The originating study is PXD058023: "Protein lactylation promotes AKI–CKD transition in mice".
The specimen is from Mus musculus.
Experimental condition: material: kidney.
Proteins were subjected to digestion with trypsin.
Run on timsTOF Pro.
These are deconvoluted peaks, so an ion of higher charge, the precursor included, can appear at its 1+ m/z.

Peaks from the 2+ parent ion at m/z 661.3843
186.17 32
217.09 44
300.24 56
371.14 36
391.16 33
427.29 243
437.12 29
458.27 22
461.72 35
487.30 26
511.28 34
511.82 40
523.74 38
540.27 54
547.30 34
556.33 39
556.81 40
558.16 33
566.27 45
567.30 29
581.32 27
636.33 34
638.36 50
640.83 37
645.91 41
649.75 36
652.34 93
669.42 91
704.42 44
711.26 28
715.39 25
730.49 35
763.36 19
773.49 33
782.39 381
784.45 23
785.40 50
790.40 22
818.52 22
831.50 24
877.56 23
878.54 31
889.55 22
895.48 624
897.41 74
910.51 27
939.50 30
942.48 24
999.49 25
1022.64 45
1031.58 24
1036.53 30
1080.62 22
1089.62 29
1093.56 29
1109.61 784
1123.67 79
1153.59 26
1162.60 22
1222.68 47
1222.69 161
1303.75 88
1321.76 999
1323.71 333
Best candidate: VLK[hydroxyisobutyryl]IELETYK, 90%
PTMs: hydroxyisobutyrylation on K3
Monoisotopic mass: 1320.7541 Da
Protein: Coiled-coil domain-containing protein 6 (Ccdc6, D3YZP9)
Species: Mus musculus
Peak labels: b3 427.29; y4 540.27; y5-NH3 636.33; b5 669.42; y6 782.39; y7 895.48; y8 1109.61; y9 1222.69; parent 1321.76